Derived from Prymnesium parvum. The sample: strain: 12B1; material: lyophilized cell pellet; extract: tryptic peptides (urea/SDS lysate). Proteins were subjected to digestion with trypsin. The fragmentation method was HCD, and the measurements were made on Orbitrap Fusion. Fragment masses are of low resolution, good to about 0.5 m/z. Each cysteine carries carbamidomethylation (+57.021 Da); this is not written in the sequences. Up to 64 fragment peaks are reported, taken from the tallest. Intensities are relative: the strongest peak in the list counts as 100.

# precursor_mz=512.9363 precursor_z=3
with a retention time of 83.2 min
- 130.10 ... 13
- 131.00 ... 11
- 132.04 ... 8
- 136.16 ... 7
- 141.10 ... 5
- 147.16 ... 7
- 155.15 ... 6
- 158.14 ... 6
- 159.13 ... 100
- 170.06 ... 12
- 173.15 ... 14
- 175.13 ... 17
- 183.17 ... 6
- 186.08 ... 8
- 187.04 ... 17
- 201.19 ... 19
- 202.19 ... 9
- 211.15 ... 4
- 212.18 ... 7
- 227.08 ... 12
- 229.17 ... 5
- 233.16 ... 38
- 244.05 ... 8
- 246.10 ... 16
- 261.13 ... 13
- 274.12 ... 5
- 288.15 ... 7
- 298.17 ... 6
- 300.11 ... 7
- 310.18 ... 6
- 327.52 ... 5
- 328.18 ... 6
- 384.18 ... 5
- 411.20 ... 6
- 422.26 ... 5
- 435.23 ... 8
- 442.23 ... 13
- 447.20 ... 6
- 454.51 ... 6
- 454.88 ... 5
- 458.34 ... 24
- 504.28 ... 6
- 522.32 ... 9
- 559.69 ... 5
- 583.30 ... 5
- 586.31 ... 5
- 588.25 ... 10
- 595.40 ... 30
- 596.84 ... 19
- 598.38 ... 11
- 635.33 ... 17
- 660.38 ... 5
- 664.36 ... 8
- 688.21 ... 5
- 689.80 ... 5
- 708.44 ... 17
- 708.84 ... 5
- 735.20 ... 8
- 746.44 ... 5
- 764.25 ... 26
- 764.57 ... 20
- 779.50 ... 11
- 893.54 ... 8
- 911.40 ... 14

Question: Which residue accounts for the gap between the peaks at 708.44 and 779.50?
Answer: The spacing of 71.06 matches alanine (A), whose residue mass is 71.04.

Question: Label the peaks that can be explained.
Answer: 175.13 = y1; 288.15 = y2; 201.19 = y3^2+; 458.34 = y4; 595.40 = y5; 708.44 = y6; 779.50 = y7; 893.54 = y8; 447.20 = y8^2+; 504.28 = y9^2+; 596.84 = y12^2+; 689.80 = y13^2+; 158.14 = y1-NH3; 141.10 = b2-H2O

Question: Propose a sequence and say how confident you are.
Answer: ASWGGANNALHGLLR
Conf.: confident, 99%